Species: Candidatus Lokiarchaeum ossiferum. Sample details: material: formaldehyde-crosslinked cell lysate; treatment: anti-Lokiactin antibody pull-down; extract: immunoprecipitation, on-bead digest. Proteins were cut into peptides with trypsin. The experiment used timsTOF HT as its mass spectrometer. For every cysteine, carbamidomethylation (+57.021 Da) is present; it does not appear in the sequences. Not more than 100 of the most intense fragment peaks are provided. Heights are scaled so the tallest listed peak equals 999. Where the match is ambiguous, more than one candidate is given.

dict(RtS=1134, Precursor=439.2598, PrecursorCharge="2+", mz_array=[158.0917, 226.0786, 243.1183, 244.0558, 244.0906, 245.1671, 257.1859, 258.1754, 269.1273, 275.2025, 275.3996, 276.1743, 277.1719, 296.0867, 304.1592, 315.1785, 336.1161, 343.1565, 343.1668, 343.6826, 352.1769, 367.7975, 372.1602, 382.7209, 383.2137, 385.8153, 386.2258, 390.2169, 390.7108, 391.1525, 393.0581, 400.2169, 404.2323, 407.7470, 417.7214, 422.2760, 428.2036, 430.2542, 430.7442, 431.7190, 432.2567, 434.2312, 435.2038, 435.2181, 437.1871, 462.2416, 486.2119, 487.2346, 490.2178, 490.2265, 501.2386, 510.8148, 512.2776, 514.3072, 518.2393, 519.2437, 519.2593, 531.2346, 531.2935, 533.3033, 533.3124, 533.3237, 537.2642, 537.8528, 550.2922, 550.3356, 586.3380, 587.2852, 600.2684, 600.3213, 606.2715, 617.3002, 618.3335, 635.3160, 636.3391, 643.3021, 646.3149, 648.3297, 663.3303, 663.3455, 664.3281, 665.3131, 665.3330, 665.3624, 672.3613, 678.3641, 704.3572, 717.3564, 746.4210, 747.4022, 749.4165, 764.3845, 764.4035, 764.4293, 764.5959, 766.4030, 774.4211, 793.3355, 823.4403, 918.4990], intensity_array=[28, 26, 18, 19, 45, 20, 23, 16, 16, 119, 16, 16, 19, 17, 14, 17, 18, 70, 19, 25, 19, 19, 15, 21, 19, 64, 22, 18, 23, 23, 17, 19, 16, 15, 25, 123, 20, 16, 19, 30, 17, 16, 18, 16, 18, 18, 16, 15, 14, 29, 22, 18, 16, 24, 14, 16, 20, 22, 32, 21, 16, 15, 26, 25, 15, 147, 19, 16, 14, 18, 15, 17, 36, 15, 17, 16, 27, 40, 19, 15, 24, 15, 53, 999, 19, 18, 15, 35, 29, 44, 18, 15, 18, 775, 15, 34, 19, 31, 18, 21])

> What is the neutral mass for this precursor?
876.505 Da, where the mass equals 2 times (m/z − 1.00728).

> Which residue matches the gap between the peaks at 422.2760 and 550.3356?
Delta = 128.0596; match: glutamine (Q) (residue mass 128.0586).

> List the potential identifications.
IVDQFKK
Est. probability: 98%

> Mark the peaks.
* 244.0906 = internal-DQ
* 382.7209 = y6^2
* 404.2323 = internal-QFK
* 422.2760 = y3
* 430.2542 = precursor-18^2
* 430.7442 = precursor-17^2
* 490.2265 = internal-VDQF
* 519.2593 = internal-DQFK
* 533.3124 = y4-17
* 550.3356 = y4
* 648.3297 = y5-17
* 665.3624 = y5
* 746.4210 = y6-18
* 747.4022 = y6-17
* 764.4293 = y6